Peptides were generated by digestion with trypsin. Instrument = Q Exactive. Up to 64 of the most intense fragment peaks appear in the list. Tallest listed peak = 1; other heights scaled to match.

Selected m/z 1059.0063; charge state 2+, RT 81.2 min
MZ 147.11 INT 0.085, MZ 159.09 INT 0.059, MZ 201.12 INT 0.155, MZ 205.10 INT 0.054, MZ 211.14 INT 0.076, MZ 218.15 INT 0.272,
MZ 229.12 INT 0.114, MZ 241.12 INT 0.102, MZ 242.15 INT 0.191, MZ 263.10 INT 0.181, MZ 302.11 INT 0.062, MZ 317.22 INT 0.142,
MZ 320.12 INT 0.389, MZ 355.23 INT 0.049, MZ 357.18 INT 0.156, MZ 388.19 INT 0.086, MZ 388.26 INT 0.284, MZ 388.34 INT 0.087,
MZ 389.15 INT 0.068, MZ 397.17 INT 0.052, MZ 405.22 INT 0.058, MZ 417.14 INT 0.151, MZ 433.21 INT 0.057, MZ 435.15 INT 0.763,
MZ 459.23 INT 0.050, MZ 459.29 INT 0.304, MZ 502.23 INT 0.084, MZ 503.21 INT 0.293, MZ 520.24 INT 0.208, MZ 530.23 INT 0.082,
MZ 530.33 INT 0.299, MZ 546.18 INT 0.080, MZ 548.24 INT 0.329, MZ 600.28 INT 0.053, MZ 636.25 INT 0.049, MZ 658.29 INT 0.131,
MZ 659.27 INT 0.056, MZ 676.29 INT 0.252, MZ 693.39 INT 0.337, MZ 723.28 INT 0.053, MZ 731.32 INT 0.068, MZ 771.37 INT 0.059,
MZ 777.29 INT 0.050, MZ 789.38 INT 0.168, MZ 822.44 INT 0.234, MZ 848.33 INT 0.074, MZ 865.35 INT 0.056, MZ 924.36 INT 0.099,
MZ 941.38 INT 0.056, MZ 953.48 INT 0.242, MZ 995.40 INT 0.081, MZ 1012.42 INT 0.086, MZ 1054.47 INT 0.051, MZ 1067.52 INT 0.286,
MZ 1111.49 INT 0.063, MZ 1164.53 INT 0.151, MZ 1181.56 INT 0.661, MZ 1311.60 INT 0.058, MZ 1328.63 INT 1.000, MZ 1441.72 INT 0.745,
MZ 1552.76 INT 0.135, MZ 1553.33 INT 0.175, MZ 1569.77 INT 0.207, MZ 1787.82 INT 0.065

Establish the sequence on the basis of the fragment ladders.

From precursor m/z 1059.0063 and charge 2+, the neutral mass comes to 2115.998 Da.

y ions in order from the C-terminus, measured from water plus a proton (19.018):
y1 147.11: +128.09 = K
y2 218.15: +71.04 = A
y3 317.22: +99.07 = V
y4 388.26: +71.04 = A
y5 459.29: +71.03 = A
y6 530.33: +71.04 = A
y7 693.39: +163.06 = Y
y8 822.44: +129.05 = E
y9 953.48: +131.04 = M
y10 1067.52: +114.04 = N
y11 1181.56: +114.04 = N
y12 1328.63: +147.07 = F
y13 1441.72: +113.09 = L/I
y14 1569.77: +128.05 = Q
MH+ - last y ion: 547.24 = a gap (residues unknown)

b series, read from the N-terminus, beginning at a proton (1.007):
b 320.12: +319.11 = a gap (residues unknown)
b 435.15: +115.03 = D
b 548.24: +113.09 = L/I
b 676.29: +128.05 = Q
b 789.38: +113.09 = L/I
b 1164.53: +375.15 = a gap (residues unknown)

Partial sequence: <gap 319.11>DLQLFNNMEYAAAVAK. Any L could be I.

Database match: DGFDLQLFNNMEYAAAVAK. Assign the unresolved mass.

Gap 319.11 -> DGF (319.117)
The whole peptide comes to 2115.994 Da, against 2115.998 measured.

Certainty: near certain
Peak identities:
- y1, 147.11
- y2, 218.15
- y3, 317.22
- y4, 388.26
- y5, 459.29
- y6, 530.33
- y7, 693.39
- y8, 822.44
- y9, 953.48
- y10, 1067.52
- y11, 1181.56
- y12, 1328.63
- y13, 1441.72
- y14, 1569.77
- b3, 320.12
- b4, 435.15
- b5, 548.24
- b6, 676.29
- b7, 789.38
- b10, 1164.53
- y2-NH3, 201.12
- y12-NH3, 1311.60
- y14-NH3, 1552.76
- b3-H2O, 302.11
- b4-H2O, 417.14
- b5-H2O, 530.23
- b6-H2O, 658.29
- b6-NH3, 659.27
- b7-H2O, 771.37
- a5, 520.24
- internal-GF, 205.10
- internal-DL, 229.12
- internal-LQ, 242.15
- internal-FD, 263.10
- internal-LQL, 355.23
- internal-DLQ, 357.18
- internal-GFDL, 433.21